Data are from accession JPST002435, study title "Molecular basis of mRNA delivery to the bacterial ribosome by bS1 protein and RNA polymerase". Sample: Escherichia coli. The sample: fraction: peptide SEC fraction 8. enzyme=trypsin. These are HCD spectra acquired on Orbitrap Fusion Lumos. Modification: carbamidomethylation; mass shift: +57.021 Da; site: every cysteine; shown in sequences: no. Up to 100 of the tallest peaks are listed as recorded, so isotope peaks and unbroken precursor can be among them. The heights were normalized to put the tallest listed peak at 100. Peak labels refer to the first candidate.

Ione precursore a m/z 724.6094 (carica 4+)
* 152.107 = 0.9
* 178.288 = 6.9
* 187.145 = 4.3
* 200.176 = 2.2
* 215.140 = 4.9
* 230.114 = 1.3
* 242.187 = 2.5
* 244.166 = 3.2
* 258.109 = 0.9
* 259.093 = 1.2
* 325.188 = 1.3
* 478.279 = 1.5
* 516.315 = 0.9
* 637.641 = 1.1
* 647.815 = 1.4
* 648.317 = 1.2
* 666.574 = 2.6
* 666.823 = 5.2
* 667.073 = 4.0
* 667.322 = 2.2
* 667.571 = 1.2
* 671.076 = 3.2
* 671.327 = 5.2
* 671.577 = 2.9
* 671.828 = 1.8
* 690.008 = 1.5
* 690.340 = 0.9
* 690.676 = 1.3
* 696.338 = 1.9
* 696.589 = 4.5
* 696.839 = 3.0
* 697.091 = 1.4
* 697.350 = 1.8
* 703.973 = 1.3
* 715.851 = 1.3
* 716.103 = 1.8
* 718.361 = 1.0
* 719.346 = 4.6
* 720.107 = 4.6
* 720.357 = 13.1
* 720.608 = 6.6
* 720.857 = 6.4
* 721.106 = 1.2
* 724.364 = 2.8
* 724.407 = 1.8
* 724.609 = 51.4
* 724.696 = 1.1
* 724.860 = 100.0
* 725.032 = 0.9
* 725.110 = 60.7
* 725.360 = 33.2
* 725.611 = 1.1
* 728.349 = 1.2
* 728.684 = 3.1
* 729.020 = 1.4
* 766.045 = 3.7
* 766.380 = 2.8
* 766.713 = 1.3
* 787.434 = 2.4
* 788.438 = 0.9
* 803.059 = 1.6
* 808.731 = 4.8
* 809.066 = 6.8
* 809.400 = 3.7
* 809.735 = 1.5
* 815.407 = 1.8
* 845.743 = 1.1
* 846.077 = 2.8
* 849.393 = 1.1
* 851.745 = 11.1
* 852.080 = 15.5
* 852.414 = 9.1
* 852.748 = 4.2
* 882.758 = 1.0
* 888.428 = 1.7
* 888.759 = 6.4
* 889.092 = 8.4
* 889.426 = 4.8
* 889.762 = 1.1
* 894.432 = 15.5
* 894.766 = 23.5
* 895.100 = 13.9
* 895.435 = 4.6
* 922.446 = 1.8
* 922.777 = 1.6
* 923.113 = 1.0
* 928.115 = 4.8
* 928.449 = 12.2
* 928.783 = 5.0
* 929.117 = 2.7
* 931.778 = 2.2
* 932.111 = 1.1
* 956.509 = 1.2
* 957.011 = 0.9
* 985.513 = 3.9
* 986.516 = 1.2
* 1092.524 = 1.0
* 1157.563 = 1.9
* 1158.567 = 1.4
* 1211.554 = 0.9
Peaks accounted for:
y2 +PK	244.166
y4 +PH	478.279
y7 +SSY	815.407
y9 +GL	985.513
y11 +GN[Deamidated]	1157.563
y12^2 +H	647.815
y13^2 +V	697.350
y18^3	690.008
y19^3 +D	728.349
y20^3 +L	766.045
y21^3 +Q	808.731
y22^3 +E	851.745
y23^3 +Q	894.432
y23^4	671.076
y24^3 +T	928.115
y24^4	696.338
b2 +LT	215.140
b16^3	637.641
b3-18	325.188
a2	187.145
precursor-18^4	720.107
precursor-17^4	720.357
precursor^4	724.609
int(TQ)	230.114
int(QE)	258.109
y12^2 iso1	648.317
y23^4 iso1	671.327
y23^4 iso2	671.577
y23^4 iso3	671.828
y18^3 iso1	690.340
y18^3 iso2	690.676
y24^4 iso1	696.589
y24^4 iso2	696.839
y24^4 iso3	697.091
precursor-17^4 iso1	720.608
precursor-17^4 iso2	720.857
precursor-17^4 iso3	721.106
precursor^4 iso1	724.860
precursor^4 iso2	725.110
precursor^4 iso3	725.360
y20^3 iso1	766.380
y20^3 iso2	766.713
y21^3 iso1	809.066
y21^3 iso2	809.400
y21^3 iso3	809.735
y22^3 iso1	852.080
y22^3 iso2	852.414
y22^3 iso3	852.748
y23^3 iso1	894.766
y23^3 iso2	895.100
y23^3 iso3	895.435
y24^3 iso1	928.449
y24^3 iso2	928.783
y24^3 iso3	929.117
y9 iso1	986.516
y11 iso1	1158.567
Hits:
#1 LTQEQLDNFRQEVHGN[Deamidated]GLSSYPHPK (99%)
Modified residues: deamidation on N16
Theoretical neutral mass: 2894.3947 Da
Mass error: +4.7 ppm
Intensity explained: 83%
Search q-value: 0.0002
Measured neutral mass: 2894.408 Da